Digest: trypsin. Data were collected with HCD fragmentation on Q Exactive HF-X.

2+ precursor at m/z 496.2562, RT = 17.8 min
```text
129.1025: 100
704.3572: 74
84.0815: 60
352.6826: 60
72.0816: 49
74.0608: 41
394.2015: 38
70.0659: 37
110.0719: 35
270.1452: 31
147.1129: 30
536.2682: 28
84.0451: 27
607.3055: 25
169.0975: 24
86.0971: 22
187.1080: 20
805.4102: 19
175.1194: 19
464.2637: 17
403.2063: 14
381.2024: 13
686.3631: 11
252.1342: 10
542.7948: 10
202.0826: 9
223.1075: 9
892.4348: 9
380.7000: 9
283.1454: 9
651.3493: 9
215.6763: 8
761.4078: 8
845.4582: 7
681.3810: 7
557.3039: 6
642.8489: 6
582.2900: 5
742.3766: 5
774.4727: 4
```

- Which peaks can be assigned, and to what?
  * 70.0659 = imm(P)
* 72.0816 = imm(V)
* 74.0608 = imm(T)
* 84.0451 = imm(Q-NH3)
* 84.0815 = imm(K-NH3)
* 129.1025 = y1-H2O
* 147.1129 = y1
* 169.0975 = b2-H2O
* 187.1080 = b2
* 270.1452 = b3-H2O
* 352.6826 = y7^2
* 394.2015 = y8-H2O^2
* 403.2063 = y8^2
* 536.2682 = y5
* 607.3055 = y6
* 704.3572 = y7
* 805.4102 = y8
* 892.4348 = y9

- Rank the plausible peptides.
  VSTPASSSQK
How sure: 99%

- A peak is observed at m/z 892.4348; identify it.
  m/z: 892.4348 | Ion: y9 | Description: the last 9 residues (STPASSSQK), charge 1+